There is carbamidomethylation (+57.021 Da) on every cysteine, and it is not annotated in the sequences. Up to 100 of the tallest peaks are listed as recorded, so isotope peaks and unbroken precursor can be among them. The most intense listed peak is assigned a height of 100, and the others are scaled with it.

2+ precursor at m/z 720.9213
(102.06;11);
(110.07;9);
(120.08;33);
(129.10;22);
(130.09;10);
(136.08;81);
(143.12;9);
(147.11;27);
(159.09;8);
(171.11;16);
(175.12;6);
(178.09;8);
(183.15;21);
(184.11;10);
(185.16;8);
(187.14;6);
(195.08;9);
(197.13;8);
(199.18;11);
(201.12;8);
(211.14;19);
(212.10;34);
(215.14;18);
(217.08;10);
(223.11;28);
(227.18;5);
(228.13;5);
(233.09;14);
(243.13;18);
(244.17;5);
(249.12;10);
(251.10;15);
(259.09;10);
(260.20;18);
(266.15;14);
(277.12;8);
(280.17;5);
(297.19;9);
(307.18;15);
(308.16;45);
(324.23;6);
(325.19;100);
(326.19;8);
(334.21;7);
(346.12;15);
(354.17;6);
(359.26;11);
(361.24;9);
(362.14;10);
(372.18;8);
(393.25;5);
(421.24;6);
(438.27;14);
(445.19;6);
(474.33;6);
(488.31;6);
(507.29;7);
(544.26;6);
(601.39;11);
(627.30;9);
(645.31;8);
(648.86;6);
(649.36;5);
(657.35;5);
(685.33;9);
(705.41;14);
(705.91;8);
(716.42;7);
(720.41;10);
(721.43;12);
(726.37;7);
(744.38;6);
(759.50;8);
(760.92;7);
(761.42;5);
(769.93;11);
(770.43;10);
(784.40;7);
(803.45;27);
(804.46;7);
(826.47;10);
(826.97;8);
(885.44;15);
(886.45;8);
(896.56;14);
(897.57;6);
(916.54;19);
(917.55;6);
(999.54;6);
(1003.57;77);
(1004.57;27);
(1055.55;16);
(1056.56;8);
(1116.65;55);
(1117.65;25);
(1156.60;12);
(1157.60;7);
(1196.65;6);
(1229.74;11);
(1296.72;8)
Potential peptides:
* NPIISISDLEVLK, secure
Molecular formula: C65H113N15O21; Cleavages seen: 11 of 12; Species: Psylliodes chrysocephalus; Neutral mass: 1439.828 Da
Assigned peaks: imm. E 102.06 | y1-H2O 129.10 | y1-NH3 130.09 | y1 147.11 | internal-PI-CO 183.15 | a2 184.11 | b2-NH3 195.08 | internal-II-CO 199.18 | internal-IS 201.12 | internal-PI 211.14 | b2 212.10 | internal-LE-CO 215.14 | internal-II 227.18 | internal-LE 243.13 | y2 260.20 | a3 297.19 | b3-H2O 307.18 | b3-NH3 308.16 | internal-PII 324.23 | b3 325.19 | b3 M+1 326.19 | y3 359.26 | b4-NH3 421.24 | b4 438.27 | internal-SDLE 445.19 | y4 488.31 | b5-H2O 507.29 | y5 601.39 | y6 716.42 | y7 803.45 | y7 M+1 804.46 | y8 916.54 | y9 1003.57 | y9 M+1 1004.57 | y10 1116.65 | y10 M+1 1117.65 | y11 1229.74
Another precursor seems to contribute: YSEELELDDAVHTAILTLK, charge 3, m/z 720.71; its peaks: b2 251.10 | y3 361.24 | y4 474.33 | y7 759.50 | y8 896.56 | y12 1296.72

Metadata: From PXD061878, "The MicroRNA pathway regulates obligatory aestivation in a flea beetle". Sample organism: Psylliodes chrysocephalus. Conditions of this sample: material: whole body, adult females (pool of 4). The digestion used trypsin. Setup: Q Exactive, HCD.